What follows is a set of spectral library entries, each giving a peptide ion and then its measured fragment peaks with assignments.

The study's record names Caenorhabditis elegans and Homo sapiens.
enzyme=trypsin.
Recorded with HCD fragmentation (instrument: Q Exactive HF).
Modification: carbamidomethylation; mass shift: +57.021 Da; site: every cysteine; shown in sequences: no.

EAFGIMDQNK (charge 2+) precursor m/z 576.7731
peak 84.045 I=9 "immonium E-H2O" / peak 84.081 I=10 "immonium K-NH3" / peak 86.097 I=42 "immonium L/I" / peak 101.071 I=10 "immonium Q" / peak 102.056 I=18 "a1+"
peak 104.053 I=5 "immonium M" / peak 110.071 I=7 / peak 120.081 I=100 "immonium F" / peak 120.091 I=5 / peak 129.066 I=3
peak 129.102 I=19 "y1-H2O+" / peak 130.086 I=8 "y1-NH3+" / peak 136.075 I=10 / peak 143.118 I=17 "int(GI-CO)" / peak 147.113 I=10 "y1+"
peak 155.082 I=13 / peak 156.077 I=3 / peak 171.113 I=6 "int(GI)" / peak 173.092 I=36 "a2+" / peak 173.129 I=9
peak 175.119 I=8 / peak 183.078 I=15 "b2-H2O+" / peak 183.113 I=7 / peak 185.091 I=4 / peak 191.117 I=4
peak 199.181 I=3 / peak 201.088 I=29 "b2+" / peak 201.123 I=23 / peak 205.097 I=7 "int(FG)" / peak 211.108 I=3
peak 226.119 I=6 / peak 229.119 I=12 / peak 244.094 I=5 "int(DQ)" / peak 253.130 I=8 / peak 261.157 I=19 "y2+"
peak 276.134 I=3 "int(AFG)" / peak 302.151 I=3 / peak 302.725 I=4 / peak 310.177 I=5 / peak 318.181 I=5 "int(FGI)"
peak 330.145 I=23 "b3-H2O+" / peak 337.148 I=3 / peak 354.177 I=5 / peak 355.161 I=3 / peak 371.203 I=7 "y3-H2O+"
peak 372.189 I=18 "y3-NH3+" / peak 375.134 I=5 "int(MDQ)" / peak 376.150 I=3 / peak 387.167 I=16 "b4-H2O+" / peak 389.211 I=11 "y3+"
peak 436.229 I=5 / peak 472.253 I=5 / peak 504.243 I=18 "y4+" / peak 596.259 I=9 / peak 635.283 I=39 "y5+"
peak 661.780 I=3 / peak 695.329 I=8 / peak 748.366 I=7 "y6+" / peak 777.352 I=3 / peak 805.389 I=24 "y7+"
peak 806.370 I=5 / peak 824.372 I=11 / peak 923.434 I=6 / peak 952.450 I=9 "y8+"
Reliability: secure

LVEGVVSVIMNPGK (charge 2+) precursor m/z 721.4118
peak 101.072 I=11 / peak 102.056 I=10 "immonium E" / peak 110.072 I=31 / peak 120.081 I=82 / peak 129.102 I=29 "y1-H2O+"
peak 130.087 I=18 "y1-NH3+" / peak 136.076 I=33 / peak 147.113 I=29 "y1+" / peak 169.098 I=8 / peak 169.134 I=9
peak 171.113 I=7 / peak 173.092 I=8 / peak 173.129 I=7 / peak 175.087 I=8 / peak 175.120 I=13
peak 183.149 I=10 / peak 185.165 I=79 "a2+" / peak 187.071 I=12 / peak 187.108 I=10 "y2-NH3+" / peak 187.145 I=22
peak 191.118 I=14 / peak 197.128 I=10 / peak 199.109 I=13 / peak 199.181 I=88 / peak 201.124 I=12
peak 203.103 I=15 / peak 204.135 I=7 "y2+" / peak 211.144 I=7 / peak 213.160 I=47 "b2+" / peak 215.139 I=20
peak 219.113 I=21 / peak 227.103 I=13 / peak 227.176 I=100 / peak 229.118 I=14 / peak 240.134 I=10
peak 243.134 I=9 / peak 258.144 I=10 / peak 286.140 I=24 "int(VEG)" / peak 294.149 I=9 / peak 301.187 I=54 "y3+"
peak 302.151 I=16 / peak 320.161 I=14 / peak 342.129 I=15 / peak 357.213 I=7 / peak 385.208 I=13 "int(VEGV)"
peak 398.203 I=10 "y4-NH3+" / peak 399.222 I=14 "b4+" / peak 415.229 I=20 "y4+" / peak 434.259 I=8 / peak 546.271 I=14 "y5+"
peak 547.352 I=12 / peak 551.786 I=38 / peak 556.225 I=12 / peak 608.319 I=8 / peak 659.358 I=12 "y6+"
peak 662.375 I=10 / peak 758.421 I=8 "y7+" / peak 845.458 I=20 "y8+" / peak 876.464 I=14 / peak 944.531 I=25 "y9+"
peak 1005.507 I=14 / peak 1100.621 I=9 "y11+" / peak 1102.564 I=46 / peak 1229.658 I=9 "y12+"
Reliability: secure

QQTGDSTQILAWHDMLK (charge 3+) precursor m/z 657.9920
peak 136.076 I=100 / peak 143.118 I=17 / peak 146.092 I=11 / peak 147.113 I=59 "y1+" / peak 155.081 I=12
peak 157.097 I=25 / peak 157.133 I=15 / peak 159.091 I=21 "immonium W" / peak 171.076 I=12 / peak 171.113 I=20
peak 173.128 I=16 / peak 175.119 I=28 / peak 181.097 I=13 / peak 183.112 I=14 / peak 185.164 I=13
peak 187.143 I=13 / peak 189.087 I=16 / peak 197.128 I=14 / peak 199.072 I=20 / peak 199.107 I=15
peak 199.181 I=11 / peak 201.123 I=19 / peak 212.103 I=29 / peak 213.086 I=12 / peak 215.139 I=13
peak 217.082 I=29 / peak 219.113 I=11 / peak 228.135 I=35 / peak 230.113 I=17 / peak 233.128 I=20
peak 239.113 I=11 "b2-H2O+" / peak 240.098 I=40 "b2-NH3+" / peak 246.181 I=16 / peak 247.107 I=23 / peak 251.150 I=13
peak 260.197 I=37 "y2+" / peak 265.118 I=26 / peak 274.104 I=11 "int(TGD)" / peak 332.127 I=10 / peak 341.146 I=11 "b3-NH3+"
peak 341.642 I=11 / peak 375.169 I=16 / peak 458.297 I=46 / peak 496.259 I=15 / peak 497.217 I=10 "int(HDML)"
peak 506.263 I=14 "y4+" / peak 512.211 I=12 "b5-H2O+" / peak 611.285 I=10 / peak 639.291 I=27 / peak 643.325 I=27 "y5+"
peak 662.388 I=25 / peak 724.365 I=12 / peak 754.332 I=11 / peak 767.369 I=33 / peak 773.433 I=16
peak 790.446 I=16 / peak 828.350 I=25 "b8-H2O+" / peak 829.405 I=25 "y6+" / peak 867.418 I=12 / peak 900.443 I=36 "y7+"
peak 989.469 I=11 / peak 1013.519 I=35 "y8+" / peak 1014.537 I=20 / peak 1126.593 I=12 "y9+"
Reliability: secure